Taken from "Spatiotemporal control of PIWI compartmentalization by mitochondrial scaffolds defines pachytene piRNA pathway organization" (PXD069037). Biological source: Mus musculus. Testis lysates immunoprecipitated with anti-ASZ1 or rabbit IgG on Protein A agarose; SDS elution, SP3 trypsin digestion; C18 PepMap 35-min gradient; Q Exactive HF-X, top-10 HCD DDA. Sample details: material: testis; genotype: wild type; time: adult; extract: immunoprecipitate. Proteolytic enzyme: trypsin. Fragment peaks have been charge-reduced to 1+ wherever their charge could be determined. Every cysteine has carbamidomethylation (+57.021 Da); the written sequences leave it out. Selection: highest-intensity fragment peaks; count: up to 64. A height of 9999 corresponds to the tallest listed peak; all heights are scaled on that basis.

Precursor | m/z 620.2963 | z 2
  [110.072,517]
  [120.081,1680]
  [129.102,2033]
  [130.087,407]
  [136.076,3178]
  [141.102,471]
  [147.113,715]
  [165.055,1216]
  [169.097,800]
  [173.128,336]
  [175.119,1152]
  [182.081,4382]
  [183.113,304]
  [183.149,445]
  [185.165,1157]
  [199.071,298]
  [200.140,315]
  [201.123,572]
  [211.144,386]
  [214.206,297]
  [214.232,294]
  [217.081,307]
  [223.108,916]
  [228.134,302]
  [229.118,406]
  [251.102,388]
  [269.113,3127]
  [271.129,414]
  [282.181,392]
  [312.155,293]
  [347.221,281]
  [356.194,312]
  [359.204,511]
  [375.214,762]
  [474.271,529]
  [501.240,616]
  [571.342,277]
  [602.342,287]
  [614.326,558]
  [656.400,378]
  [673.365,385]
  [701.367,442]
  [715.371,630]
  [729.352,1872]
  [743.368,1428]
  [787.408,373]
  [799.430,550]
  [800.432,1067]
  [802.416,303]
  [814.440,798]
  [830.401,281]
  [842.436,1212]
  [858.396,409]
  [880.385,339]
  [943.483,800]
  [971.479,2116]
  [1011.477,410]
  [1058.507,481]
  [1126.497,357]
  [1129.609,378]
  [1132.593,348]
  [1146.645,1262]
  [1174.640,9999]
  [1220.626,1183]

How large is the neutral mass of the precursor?
Neutral mass: 1238.578 Da; formula: (m/z − 1.00728) × 2.

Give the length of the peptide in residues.
The peptide is 10 residues long.

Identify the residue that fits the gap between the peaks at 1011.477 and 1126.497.
A difference of 115.020 is observed; it matches aspartate (D), residue mass 115.027.

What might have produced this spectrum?
IDTRNELESY
Confidence: 0.99
Alternative assignments: none close

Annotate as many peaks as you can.
136.08 -> imm(Y), 182.08 -> y1, 201.12 -> a2, 229.12 -> b2, 251.10 -> y2-H2O, 269.11 -> y2, 312.16 -> b3-H2O, 501.24 -> int(TRNE), 729.35 -> b6, 814.44 -> a7, 842.44 -> b7, 943.48 -> a8, 971.48 -> b8, 1011.48 -> y8, 1058.51 -> b9, 1126.50 -> y9

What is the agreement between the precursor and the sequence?
The mass error is +0.1 ppm, as the calculated m/z is 620.2962.

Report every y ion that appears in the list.
y1, y2, y8 and y9.